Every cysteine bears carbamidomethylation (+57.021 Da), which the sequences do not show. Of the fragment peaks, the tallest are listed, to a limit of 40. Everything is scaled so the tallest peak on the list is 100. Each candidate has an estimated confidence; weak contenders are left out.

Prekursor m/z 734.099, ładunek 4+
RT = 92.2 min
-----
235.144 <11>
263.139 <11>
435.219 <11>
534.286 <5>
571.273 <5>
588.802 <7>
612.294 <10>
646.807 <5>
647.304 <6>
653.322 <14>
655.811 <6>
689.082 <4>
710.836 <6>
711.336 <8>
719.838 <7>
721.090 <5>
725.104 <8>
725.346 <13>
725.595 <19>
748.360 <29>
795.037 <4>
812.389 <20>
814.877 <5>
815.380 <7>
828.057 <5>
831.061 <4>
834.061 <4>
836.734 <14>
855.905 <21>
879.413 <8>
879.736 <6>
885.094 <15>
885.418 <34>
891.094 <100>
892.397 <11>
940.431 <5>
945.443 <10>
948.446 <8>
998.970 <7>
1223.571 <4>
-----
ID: VYYFNHITNASQW[Trp->Kynurenin]ERPSGGSTVGGSSK
Reliability: 0.40
Lower-ranked matches: none of these, probability 0.60
Labelled peaks:
a2: 235.144
b2: 263.139
y5: 435.219
y6: 534.286
y13++: 588.802
b10++: 612.294
b11-H2O++: 646.807
b11-NH3++: 647.304
y14++: 653.322
b11++: 655.811
b12-H2O++: 710.836
b12-H2O++ iso1: 711.336
b12++: 719.838
y15++: 748.360
y16++: 812.389
b13++: 814.877
b13++ iso1: 815.380
y24+++: 836.734
y17++: 855.905
y25+++: 891.094
y26+++: 945.443
y19++: 948.446
y20++: 998.970
b10: 1223.571

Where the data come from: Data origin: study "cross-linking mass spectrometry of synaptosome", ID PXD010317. Taxonomy: Mus musculus. Sample conditions: run type: fraction series; strain: C57BL/6; material: hippocampus; extract: synaptosome fraction; treatment: DSSO cross-linking; fraction: SCX fraction 18. The peptides result from digestion with trypsin. Measured on LTQ Orbitrap Elite (CID).